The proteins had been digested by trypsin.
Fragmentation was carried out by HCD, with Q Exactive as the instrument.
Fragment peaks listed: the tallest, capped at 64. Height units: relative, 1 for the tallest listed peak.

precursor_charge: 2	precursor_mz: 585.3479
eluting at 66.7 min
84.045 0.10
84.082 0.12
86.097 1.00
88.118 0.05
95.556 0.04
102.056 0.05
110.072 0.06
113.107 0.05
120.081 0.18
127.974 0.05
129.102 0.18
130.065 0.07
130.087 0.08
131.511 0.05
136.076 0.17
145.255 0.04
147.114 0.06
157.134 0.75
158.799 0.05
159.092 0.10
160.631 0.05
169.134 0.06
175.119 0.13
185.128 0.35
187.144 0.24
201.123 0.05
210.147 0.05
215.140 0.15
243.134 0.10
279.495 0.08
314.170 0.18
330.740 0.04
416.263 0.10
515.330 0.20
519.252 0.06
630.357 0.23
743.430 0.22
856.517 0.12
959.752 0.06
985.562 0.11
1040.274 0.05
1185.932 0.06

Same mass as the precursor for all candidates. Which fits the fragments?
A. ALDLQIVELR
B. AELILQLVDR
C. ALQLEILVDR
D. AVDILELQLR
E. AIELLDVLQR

Pick E, AIELLDVLQR.

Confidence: 99%
Interpreted peaks: 84.045 [immonium E-H2O] | 86.097 [immonium L/I] | 102.056 [immonium E] | 157.134 [a2+] | 175.119 [y1+] | 185.128 [b2+] | 215.140 [internal IE-CO] | 243.134 [internal IE] | 314.170 [b3+] | 416.263 [y3+] | 515.330 [y4+] | 630.357 [y5+] | 743.430 [y6+] | 856.517 [y7+] | 985.562 [y8+]